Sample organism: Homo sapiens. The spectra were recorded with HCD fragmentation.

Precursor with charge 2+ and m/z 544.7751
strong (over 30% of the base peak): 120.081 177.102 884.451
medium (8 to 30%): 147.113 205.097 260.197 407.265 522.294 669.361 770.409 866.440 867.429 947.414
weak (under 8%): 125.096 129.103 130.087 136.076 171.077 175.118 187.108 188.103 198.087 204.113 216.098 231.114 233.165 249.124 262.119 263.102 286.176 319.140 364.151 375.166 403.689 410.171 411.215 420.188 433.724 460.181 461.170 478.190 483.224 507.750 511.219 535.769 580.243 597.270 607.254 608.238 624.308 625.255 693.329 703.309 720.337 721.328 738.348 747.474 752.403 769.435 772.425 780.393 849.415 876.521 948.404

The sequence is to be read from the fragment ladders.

The precursor has m/z 544.7751 and charge 2+, which gives a neutral mass of 1087.536 Da.

y series | from C-terminus | start H2O + H+ (19.018):
y1 147.113: +128.095 = K
y2 260.197: +113.084 = L/I
y3 407.265: +147.068 = F
y4 522.294: +115.029 = D
y5 669.361: +147.067 = F
y6 770.409: +101.048 = T
y7 884.451: +114.042 = N
The last y ion falls 204.09 short of MH+, which corresponds to maybe F + G; order not shown

b series, N-terminal end first, starting from the mass of a proton (1.007):
b2 205.097: +204.090 = maybe F + G; order not shown
b3 319.140: +114.043 = N
b4 420.188: +101.048 = T

That gives <gap 204.090>NTFDFLK; these steps do not settle the rest. L = Leu or Ile.

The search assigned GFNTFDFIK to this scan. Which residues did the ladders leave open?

- GF: calculated 204.090, observed 204.090
Whole peptide: calculated 1087.534 Da, measured 1087.536.

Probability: 99%
Ions assigned: immonium F (120.08), y1-H2O (129.10), y1-NH3 (130.09), y1 (147.11), a2 (177.10), int. NT-CO (188.10), int. NT-H2O (198.09), b2 (205.10), int. NT (216.10), int. TF-H2O (231.11), int. TF (249.12), y2 (260.20), int. FN (262.12), int. FD (263.10), b3 (319.14), int. TFD (364.15), y3 (407.27), int. FDF (410.17), b4 (420.19), y7-H2O²⁺ (433.72), int. NTFD (478.19), y8-NH3²⁺ (507.75), int. TFDF (511.22), y4 (522.29), prec-H2O²⁺ (535.77), y5 (669.36), y6-H2O (752.40), y6 (770.41), y7-H2O (866.44), y7-NH3 (867.43), y7 (884.45)